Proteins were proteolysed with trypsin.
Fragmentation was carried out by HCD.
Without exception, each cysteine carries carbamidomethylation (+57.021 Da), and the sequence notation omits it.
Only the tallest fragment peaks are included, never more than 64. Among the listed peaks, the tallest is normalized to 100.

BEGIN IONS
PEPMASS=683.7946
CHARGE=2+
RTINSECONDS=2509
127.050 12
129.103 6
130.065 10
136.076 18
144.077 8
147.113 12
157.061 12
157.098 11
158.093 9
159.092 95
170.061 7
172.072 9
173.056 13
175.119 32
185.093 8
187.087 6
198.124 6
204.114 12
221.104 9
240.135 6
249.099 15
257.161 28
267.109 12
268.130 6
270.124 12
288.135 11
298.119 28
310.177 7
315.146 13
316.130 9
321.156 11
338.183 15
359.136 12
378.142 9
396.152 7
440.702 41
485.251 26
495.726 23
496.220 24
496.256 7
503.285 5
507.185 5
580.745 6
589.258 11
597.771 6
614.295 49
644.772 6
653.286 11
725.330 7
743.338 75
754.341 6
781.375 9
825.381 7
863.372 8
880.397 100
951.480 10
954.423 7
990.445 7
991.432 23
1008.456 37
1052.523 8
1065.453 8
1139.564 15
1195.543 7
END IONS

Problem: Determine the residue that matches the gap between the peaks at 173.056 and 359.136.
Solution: The gap amounts to 186.080; the matching residue is tryptophan (W) at residue mass 186.079.

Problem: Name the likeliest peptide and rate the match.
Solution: [Carbamyl]-EWQHEEFYR - almost certain

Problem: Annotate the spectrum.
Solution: 136.076 = immonium Y | 158.093 = y1-NH3+ | 159.092 = immonium W | 173.056 = b1+ | 175.119 = y1+ | 249.099 = internal HE-H2O | 267.109 = internal HE | 315.146 = internal WQ | 321.156 = y2-NH3+ | 338.183 = y2+ | 359.136 = b2+ | 378.142 = internal HEE-H2O | 396.152 = internal HEE | 440.702 = y6++ | 485.251 = y3+ | 495.726 = y7-H2O++ | 496.220 = y7-NH3++ | 589.258 = y8-NH3++ | 597.771 = y8++ | 614.295 = y4+ | 725.330 = y5-H2O+ | 743.338 = y5+ | 863.372 = y6-NH3+ | 880.397 = y6+ | 990.445 = y7-H2O+ | 991.432 = y7-NH3+ | 1008.456 = y7+

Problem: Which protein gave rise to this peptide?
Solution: Heat shock protein 75 kDa, mitochondrial (TRAP1, Q12931), residues 308 to 316.

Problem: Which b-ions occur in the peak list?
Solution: b1 and b2.

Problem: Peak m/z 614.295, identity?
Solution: The ion y4+ accounts for m/z 614.295: the last 4 residues (EFYR), charge 1+.

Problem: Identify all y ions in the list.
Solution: y1, y2, y3, y4, y5, y6, y7 and y8.